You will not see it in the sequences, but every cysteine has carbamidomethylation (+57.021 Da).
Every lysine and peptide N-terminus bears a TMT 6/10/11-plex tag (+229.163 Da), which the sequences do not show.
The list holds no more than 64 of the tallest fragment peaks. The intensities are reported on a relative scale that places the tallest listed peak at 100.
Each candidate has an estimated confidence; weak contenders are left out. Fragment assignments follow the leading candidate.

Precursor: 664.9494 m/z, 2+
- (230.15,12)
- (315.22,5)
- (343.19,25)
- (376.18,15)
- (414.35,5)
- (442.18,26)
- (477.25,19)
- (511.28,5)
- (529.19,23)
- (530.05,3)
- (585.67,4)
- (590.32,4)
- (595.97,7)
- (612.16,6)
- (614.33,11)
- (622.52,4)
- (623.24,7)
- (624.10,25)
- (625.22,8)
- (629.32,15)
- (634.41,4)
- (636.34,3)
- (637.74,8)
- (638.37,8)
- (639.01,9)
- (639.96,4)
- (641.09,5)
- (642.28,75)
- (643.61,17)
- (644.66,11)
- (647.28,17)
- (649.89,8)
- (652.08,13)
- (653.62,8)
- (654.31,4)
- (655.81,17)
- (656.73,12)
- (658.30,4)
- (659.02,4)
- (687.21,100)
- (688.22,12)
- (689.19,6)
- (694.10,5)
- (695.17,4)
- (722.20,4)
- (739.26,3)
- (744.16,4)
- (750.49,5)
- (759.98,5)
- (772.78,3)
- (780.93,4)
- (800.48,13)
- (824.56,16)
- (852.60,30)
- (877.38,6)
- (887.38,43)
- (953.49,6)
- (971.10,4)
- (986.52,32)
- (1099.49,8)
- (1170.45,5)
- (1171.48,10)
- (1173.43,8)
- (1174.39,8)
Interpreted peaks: y1 +K = 376.18, y2 +T = 477.25, y3 +I = 590.32, y4 +P = 687.21, y5 +L = 800.48, y6 +S = 887.38, y7 +V = 986.52, b1 +L = 343.19, b2 +V = 442.18, b3 +S = 529.19, b4 +L = 642.28, b5 +P = 739.26, b6 +I = 852.60, b7 +T = 953.49, b3-H2O = 511.28, a1 = 315.22, a2 = 414.35, a4 = 614.33, a6 = 824.56, precursor-H2O^2 = 655.81, b3 13C = 530.05, y4 13C = 688.22
Call: LVSLPITK
Certainty: 99%
PTMs: only the fixed ones
Molecular formula: C57[13C]8H115N11[15N]2O15
Precursor error: -0.2 ppm
Explained intensity: 61%
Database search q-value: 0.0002
Observed mass: 1327.884 Da

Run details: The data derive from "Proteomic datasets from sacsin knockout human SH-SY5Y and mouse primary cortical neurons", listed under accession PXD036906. Sampled organism(s): Mus musculus. The proteins were cleaved with trypsin. Fragmentation by CID. Fragment tolerance: 0.5 m/z.